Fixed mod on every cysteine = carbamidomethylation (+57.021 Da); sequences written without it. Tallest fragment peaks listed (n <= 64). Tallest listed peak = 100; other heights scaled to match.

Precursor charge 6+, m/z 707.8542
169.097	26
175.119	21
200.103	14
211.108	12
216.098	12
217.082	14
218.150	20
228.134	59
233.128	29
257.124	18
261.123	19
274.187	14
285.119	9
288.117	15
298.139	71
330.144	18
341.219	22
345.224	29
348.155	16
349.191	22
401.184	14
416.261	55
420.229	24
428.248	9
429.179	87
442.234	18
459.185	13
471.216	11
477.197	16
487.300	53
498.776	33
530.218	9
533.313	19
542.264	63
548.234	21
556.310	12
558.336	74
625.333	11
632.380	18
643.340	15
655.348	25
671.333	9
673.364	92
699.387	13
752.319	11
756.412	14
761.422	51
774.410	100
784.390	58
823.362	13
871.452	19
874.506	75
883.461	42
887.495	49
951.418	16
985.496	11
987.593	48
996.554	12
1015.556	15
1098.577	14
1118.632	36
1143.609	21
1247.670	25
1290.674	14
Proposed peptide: VQLSQSLDNLQQYAQTTSQSLAPYSEAFGAQLTDAAAAVR
Estimated probability: 99%
Also possible: none
Monoisotopic mass: 4241.0877 Da
Mass error: -1.4 ppm
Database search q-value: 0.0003
Organism: Salmo salar
Matched peaks:
169.097: int. AP
175.119: y1+
200.103: int. AQ
211.108: b2-NH3+
216.098: int. SQ
217.082: int. SE
228.134: b2+
233.128: int. PY-CO
257.124: int. QQ
261.123: int. PY
274.187: y2+
288.117: int. SEA
330.144: int. PYS-H2O
341.219: b3+
345.224: y3+
348.155: int. PYS
416.261: y4+
428.248: b4+
471.216: int. DNLQ
477.197: int. PYSE
487.300: y5+
548.234: int. PYSEA
556.310: b5+
558.336: y6+
625.333: b6-H2O+
643.340: b6+
655.348: y7-H2O+
673.364: y7+
774.410: y8+
871.452: b8+
887.495: y9+
985.496: b9+
1015.556: y10+
1098.577: b10+
1143.609: y12+
1290.674: y13+

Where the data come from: The sample originates from Salmo salar. Experimental condition: material: blood plasma. Digested with trypsin. For these measurements the instrument was Q Exactive.